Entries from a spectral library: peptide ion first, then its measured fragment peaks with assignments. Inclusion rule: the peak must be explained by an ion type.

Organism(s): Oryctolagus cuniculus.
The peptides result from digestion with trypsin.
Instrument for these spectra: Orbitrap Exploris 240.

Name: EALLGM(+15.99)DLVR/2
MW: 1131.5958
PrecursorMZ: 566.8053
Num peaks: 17
112.0875 8 R-NH3 immonium
158.0923 15 y1-NH3
173.0921 36 a2
175.1190 85 y1
183.0759 24 b2-H2O
201.0871 57 b2
296.1610 9 b3-H2O
314.1717 18 b3
316.1669 9 y5-H2O 2+
387.2735 20 y3
502.2978 12 y4
642.3582 100 y6-CH4SO
649.3331 9 y5
706.3554 68 y6
755.4437 50 y7-CH4SO
819.4433 33 y7
868.5294 15 y8-CH4SO
ID confidence: 0.99

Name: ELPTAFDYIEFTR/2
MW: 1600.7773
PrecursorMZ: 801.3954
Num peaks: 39
120.0808 46 F immonium
136.0758 29 Y immonium
145.0974 7 int TA-CO
155.0818 6 int TA-H2O
158.0926 5 y1-NH3
171.1129 60 int PT-CO
173.0922 7 int TA
175.1191 31 y1
181.0972 57 int PT-H2O
183.1492 15 int LP-CO
199.1079 49 int PT
211.1442 15 int LP
215.1392 72 a2
225.1239 4 b2-H2O
243.1335 15 b2
249.1244 4 int FT
252.1345 43 int PTA-H2O
259.1408 5 y2-NH3
263.1042 4 int FD
270.1452 23 int PTA
276.1677 7 y2
334.1412 5 int AFD
340.1871 18 b3
406.2088 10 y3-NH3
423.2347 25 y3
532.2404 16 int PTAFD
535.2556 5 y4-NH3
552.2778 27 y4
665.3630 27 y5
680.3345 13 y11 2+
695.3060 4 int PTAFDY
828.4268 87 y6
926.4352 4 y7-NH3
943.4529 79 y7
1090.5228 100 y8
1161.5583 95 y9
1262.6072 74 y10
1341.6422 5 y11-H2O
1359.6613 54 y11
ID confidence: 0.99

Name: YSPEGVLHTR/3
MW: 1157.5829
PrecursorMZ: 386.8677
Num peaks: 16
110.0713 54 H immonium
136.0758 100 Y immonium
158.0921 3 y1-NH3
175.1191 23 y1
207.1147 4 y3 2+
223.1079 14 a2
251.1024 3 b2
276.1669 7 y2
284.1253 4 int PEG
303.5030 3 y8 3+
413.2280 8 y3
454.7519 3 y8 2+
526.3112 11 y4
625.3803 2 y5
682.4001 19 y6
811.4418 16 y7
ID confidence: 0.99

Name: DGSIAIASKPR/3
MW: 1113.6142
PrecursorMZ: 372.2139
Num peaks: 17
112.0871 6 R-NH3 immonium
145.0611 26 a2
158.0927 6 y1-NH3
173.0562 14 b2
175.1192 28 y1
242.0786 8 b3-H2O
244.1556 4 y4 2+
255.1449 11 y2-NH3
272.1712 26 y2
279.6718 19 y5 2+
336.2123 18 y6 2+
400.2677 8 y3
487.2995 41 y4
540.3268 5 y5-H2O
558.3361 100 y5
671.4194 26 y6
742.4584 37 y7
ID confidence: 0.99